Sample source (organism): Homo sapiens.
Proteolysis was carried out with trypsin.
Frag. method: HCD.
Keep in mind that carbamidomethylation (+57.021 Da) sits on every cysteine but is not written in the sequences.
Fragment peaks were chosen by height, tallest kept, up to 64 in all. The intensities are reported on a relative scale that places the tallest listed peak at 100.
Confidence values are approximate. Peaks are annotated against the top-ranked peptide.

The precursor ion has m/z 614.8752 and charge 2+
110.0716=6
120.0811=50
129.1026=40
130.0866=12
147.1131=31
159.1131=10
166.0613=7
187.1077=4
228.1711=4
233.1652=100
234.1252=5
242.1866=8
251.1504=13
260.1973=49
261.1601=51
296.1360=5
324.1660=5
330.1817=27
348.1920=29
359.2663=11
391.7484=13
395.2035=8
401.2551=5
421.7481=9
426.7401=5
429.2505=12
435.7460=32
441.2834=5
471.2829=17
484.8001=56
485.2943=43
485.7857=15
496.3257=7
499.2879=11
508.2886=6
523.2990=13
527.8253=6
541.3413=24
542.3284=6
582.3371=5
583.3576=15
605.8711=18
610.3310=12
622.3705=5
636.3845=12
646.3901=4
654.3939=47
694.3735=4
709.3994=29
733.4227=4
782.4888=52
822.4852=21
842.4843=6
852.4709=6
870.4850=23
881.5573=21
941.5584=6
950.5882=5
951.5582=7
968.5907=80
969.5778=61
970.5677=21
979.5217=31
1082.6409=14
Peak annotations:
| m/z | ion |
|---|---|
| 147.11 | y1 +K |
| 260.20 | y2 +L |
| 359.27 | y3 +V |
| 496.33 | y4 +H |
| 583.36 | y5 +S |
| 654.39 | y6 +A |
| 782.49 | y7 +K |
| 391.75 | y7++ |
| 881.56 | y8 +V |
| 441.28 | y8++ |
| 968.59 | y9 +S |
| 484.80 | y9++ |
| 541.34 | y10++ +L |
| 261.16 | b2 +FL |
| 348.19 | b3 +S |
| 646.39 | b6 +VKA |
| 733.42 | b7 +S |
| 870.49 | b8 +H |
| 435.75 | b8++ |
| 1082.64 | b10 +VL |
| 129.10 | y1-H2O |
| 130.09 | y1-NH3 |
| 242.19 | y2-H2O |
| 636.38 | y6-H2O |
| 950.59 | y9-H2O |
| 330.18 | b3-H2O |
| 429.25 | b4-H2O |
| 852.47 | b8-H2O |
| 426.74 | b8-H2O++ |
| 233.17 | a2 |
| 842.48 | a8 |
| 605.87 | parent-H2O++ |
| 159.11 | internal SV-CO |
| 187.11 | internal SV |
| 228.17 | internal VK |
| 296.14 | internal ASH |
| 324.17 | internal SHV |
| 395.20 | internal ASHV |
| 110.07 | H immonium |
| 120.08 | F immonium |
Candidates:
- FLSVKASHVLK (0.99)
Chemical formula: C58H97N15O14
Error: +1.5 ppm
Bond coverage: 10 of 10
Taxon: Homo sapiens